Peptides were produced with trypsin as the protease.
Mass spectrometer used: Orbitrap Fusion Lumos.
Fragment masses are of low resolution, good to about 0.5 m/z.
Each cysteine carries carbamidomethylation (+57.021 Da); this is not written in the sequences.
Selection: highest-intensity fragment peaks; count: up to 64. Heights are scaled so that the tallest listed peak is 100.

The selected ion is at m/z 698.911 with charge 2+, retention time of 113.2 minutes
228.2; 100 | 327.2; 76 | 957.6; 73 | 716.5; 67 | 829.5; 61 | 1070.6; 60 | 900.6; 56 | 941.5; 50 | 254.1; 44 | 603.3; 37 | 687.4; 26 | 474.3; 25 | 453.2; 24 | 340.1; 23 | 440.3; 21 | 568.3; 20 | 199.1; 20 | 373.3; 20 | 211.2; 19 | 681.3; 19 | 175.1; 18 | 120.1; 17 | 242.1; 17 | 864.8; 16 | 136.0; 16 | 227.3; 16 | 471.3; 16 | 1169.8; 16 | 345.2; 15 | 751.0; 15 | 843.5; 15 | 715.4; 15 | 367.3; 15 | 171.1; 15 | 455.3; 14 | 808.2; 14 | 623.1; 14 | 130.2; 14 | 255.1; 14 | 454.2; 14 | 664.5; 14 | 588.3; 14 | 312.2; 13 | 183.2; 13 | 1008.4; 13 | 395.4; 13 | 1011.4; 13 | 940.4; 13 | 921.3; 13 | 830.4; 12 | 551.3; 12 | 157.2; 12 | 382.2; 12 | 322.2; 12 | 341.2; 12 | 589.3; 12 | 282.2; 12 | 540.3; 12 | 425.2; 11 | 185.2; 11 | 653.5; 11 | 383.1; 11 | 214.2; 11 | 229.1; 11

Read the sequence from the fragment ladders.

Taking the precursor at m/z 698.911 with its charge of 2+, we get a neutral mass of 1395.807 Da.

y series, C-terminal end first, starting from the mass of water plus a proton (19.018):
y1 175.1: +156.1 = R
y3 345.2: +170.1 = tentatively A + V, or G + L/I, order unknown
y4 474.3: +129.1 = E
y5 603.3: +129.0 = E
y6 716.5: +113.2 = L/I
y7 829.5: +113.0 = L/I
y8 957.6: +128.1 = K/Q
y9 1070.6: +113.0 = L/I
y10 1169.8: +99.2 = V
Step from the final y ion to the whole peptide (MH+): 227.0 = tentatively A + R, or K/Q + V, or L/I + N, order unknown

b series from the N-terminal end, starting value H+ (1.007):
b2 228.2: +227.2 = tentatively A + R, or K/Q + V, or L/I + N, order unknown
b3 327.2: +99.0 = V
b4 440.3: +113.1 = L/I
b5 568.3: +128.0 = K/Q
b6 681.3: +113.0 = L/I

These singly charged ions give only part of the sequence: [gap 227.2]VL(K/Q)LLEE[gap 170.1]R. Read L as L or I.

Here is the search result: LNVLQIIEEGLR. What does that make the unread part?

227.2 Da is LN, whose residues add up to 227.127.
170.1 Da is GL, whose residues add up to 170.106.
Peptide mass: 1395.809 Da (calculated).

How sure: 0.99
Annotation: y1 at 175.1, y3 at 345.2, y4 at 474.3, y5 at 603.3, y6 at 716.5, y7 at 829.5, y8 at 957.6, y9 at 1070.6, y10 at 1169.8, b2 at 228.2, b3 at 327.2, b4 at 440.3, b5 at 568.3, b6 at 681.3, y1-H2O at 157.2, b5-NH3 at 551.3, b6-NH3 at 664.5, a5 at 540.3, a6 at 653.5, y7 isotope at 830.4